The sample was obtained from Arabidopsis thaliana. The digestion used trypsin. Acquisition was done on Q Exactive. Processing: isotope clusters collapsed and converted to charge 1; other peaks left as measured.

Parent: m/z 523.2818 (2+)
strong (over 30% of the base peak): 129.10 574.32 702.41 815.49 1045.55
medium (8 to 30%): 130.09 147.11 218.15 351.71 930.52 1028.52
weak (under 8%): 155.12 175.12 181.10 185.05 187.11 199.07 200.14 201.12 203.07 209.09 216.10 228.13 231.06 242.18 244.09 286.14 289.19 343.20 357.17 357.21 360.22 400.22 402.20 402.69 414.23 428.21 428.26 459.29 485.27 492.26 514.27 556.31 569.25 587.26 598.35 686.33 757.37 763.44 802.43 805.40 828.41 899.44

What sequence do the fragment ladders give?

Given a precursor m/z of 523.2818 and a charge of 2+, the neutral mass equals 1044.549 Da.

Stepping through the y ions from the C-terminus, beginning from water plus a proton (19.018):
y1 147.11: +128.09 = K
y2 218.15: +71.04 = A
y3 289.19: +71.04 = A
y4 360.22: +71.03 = A
y5 459.29: +99.07 = V
y6 574.32: +115.03 = D
y7 702.41: +128.09 = K
y8 815.49: +113.08 = L/I
y9 930.52: +115.03 = D
From the last y ion up to MH+: 115.04 = D

b-ion series, N-terminus onward, starting at 1.007 (a proton):
b2 231.06: +230.05 = a mass that would fit D + D
b? 587.26: +356.20 = residues left unassigned
b? 686.33: +99.07 = V
b? 757.37: +71.04 = A
b? 828.41: +71.04 = A
b? 899.44: +71.03 = A
MH+ minus water minus the last b ion: 128.11 = K

DDLKDVAAAK matches; calculated mass 1044.545 Da. Caveat: nothing in these steps tells L from I.

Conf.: high, 99%
Peak labels: 147.11: y1+, 218.15: y2+, 289.19: y3+, 360.22: y4+, 459.29: y5+, 574.32: y6+, 702.41: y7+, 351.71: y7++, 815.49: y8+, 930.52: y9+, 231.06: b2+, 587.26: b5+, 686.33: b6+, 757.37: b7+, 828.41: b8+, 899.44: b9+, 129.10: y1-H2O+, 130.09: y1-NH3+, 200.14: y2-H2O+, 201.12: y2-NH3+, 343.20: y4-NH3+, 556.31: y6-H2O+, 569.25: b5-H2O+, 203.07: a2+, 514.27: prec-H2O++, 1045.55: prec+, 242.18: internal-LK, 286.14: internal-DVA, 357.17: internal-DVAA, 357.21: internal-DLK